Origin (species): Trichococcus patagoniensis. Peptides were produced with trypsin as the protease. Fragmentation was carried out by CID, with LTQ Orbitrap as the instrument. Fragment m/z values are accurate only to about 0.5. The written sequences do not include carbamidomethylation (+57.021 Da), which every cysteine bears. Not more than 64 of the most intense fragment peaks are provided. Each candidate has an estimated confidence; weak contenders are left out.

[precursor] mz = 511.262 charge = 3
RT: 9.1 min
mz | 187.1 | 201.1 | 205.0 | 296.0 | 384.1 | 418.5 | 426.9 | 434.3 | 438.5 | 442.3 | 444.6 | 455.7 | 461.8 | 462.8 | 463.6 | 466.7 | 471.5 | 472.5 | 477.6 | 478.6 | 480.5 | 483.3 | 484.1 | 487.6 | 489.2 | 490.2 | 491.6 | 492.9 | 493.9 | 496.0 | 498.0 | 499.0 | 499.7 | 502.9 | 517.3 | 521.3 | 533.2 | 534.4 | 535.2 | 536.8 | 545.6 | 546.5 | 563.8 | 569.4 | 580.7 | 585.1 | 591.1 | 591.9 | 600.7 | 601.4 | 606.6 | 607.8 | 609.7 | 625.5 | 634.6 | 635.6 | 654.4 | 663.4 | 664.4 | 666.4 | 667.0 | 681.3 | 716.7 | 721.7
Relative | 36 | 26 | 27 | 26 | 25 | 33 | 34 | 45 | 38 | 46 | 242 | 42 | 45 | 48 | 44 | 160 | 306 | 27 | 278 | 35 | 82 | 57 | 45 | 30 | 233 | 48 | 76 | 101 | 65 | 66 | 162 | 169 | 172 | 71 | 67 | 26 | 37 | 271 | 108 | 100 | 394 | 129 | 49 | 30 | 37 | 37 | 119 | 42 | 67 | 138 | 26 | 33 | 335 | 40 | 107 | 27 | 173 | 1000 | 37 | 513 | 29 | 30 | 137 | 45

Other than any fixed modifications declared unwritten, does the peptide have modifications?
None.

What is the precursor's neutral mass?
Taking the proton mass 1.00728 off the m/z and then multiplying by 3 gives 1530.764 Da.

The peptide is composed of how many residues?
15 residues.

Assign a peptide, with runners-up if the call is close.
VTIQGTGGHGSQPHR (prob. 0.99)

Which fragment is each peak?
{"681.3": "y6", "466.7": "y9++", "545.6": "y11++", "609.7": "y12++", "666.4": "y13++", "444.6": "y13+++", "716.7": "y14++", "499.0": "b5", "498.0": "b11++", "489.2": "b11-H2O++"}

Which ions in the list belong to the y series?
y6, y9, y11, y12, y13 and y14.

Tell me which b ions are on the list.
b5 and b11.

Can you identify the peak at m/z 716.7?
At m/z 716.7: y14++, corresponding to the last 14 residues (TIQGTGGHGSQPHR), charge 2+.